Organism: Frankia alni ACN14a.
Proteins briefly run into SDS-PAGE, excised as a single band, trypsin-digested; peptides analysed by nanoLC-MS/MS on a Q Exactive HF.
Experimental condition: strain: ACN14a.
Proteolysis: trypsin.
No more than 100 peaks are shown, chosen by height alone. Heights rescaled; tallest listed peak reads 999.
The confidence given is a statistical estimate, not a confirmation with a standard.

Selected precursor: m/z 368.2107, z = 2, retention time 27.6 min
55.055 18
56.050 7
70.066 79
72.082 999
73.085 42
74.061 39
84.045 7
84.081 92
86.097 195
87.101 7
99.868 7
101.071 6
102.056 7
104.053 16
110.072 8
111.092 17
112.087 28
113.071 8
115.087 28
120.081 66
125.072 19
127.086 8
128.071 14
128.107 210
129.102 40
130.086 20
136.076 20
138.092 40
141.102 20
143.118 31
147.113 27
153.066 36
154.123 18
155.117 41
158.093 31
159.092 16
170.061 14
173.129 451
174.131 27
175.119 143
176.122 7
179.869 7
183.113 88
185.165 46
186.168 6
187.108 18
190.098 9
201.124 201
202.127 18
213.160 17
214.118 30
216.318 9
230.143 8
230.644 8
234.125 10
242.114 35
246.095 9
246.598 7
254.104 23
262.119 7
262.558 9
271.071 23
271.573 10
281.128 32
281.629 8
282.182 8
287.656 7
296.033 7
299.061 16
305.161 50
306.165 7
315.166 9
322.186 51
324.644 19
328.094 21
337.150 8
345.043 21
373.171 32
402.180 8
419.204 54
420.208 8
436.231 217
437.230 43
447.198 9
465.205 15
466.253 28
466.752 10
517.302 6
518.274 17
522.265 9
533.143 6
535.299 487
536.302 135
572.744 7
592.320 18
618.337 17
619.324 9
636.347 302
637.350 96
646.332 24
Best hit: VLSGFGR
Estimated confidence: 80%
Next best: VLSGGFR (prob. 10%)
The order of two neighbouring residues is in doubt.
Fragment ions for the first candidate:
72.082 Imm-V
173.129 internal LS-CO
636.347 y6
436.231 y4
201.124 internal LS
86.097 Imm-L/I
175.119 y1
637.350 y6 iso1
183.113 internal LS-H2O
120.081 Imm-F
419.204 y4-NH3
185.165 a2
437.230 y4 iso1
73.085 Imm-V iso1
158.093 y1-NH3
112.087 Imm-R-NH3
174.131 internal LS-CO iso1
202.127 internal LS iso1
213.160 b2
618.337 y6-H2O
619.324 y6-NH3
282.182 b3-H2O
420.208 y4-NH3 iso1
87.101 Imm-L/I iso1
176.122 y1 iso1
262.119 internal GFG
186.168 a2 iso1